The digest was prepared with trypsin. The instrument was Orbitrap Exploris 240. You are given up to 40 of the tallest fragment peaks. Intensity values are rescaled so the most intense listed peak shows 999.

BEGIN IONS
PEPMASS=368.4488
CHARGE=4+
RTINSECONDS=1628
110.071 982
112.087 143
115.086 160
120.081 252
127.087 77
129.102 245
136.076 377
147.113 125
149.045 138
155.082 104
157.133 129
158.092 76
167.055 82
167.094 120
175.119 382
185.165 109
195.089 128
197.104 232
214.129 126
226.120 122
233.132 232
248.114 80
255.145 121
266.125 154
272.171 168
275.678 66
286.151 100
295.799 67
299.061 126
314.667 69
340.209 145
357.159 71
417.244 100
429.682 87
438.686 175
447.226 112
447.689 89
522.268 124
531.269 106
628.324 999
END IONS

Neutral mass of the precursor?
1469.766 Da, which is the difference m/z − 1.00728 multiplied by 4.

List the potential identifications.
GRPGPLAGHPQMPR
Reliability: 0.99
Alternatives: none in contention

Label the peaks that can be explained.
628.324 is y_5; 110.071 is imm. H; 175.119 is y_1; 197.104 is b_2-NH3; 233.132 is b_5(2+); 272.171 is y_2; 266.125 is int. AGH; 112.087 is imm. R-NH3; 195.089 is int. GH; 214.129 is b_2; 226.120 is int. PQ; 255.145 is y_2-NH3; 167.094 is int. GH-CO; 447.226 is y_8(2+); 531.269 is y_4; 155.082 is int. PG; 127.087 is int. PG-CO; 158.092 is y_1-NH3; 357.159 is int. PQM; 314.667 is y_5(2+)

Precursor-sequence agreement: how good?
m/z calculated: 368.4491. Resulting error: -0.9 ppm.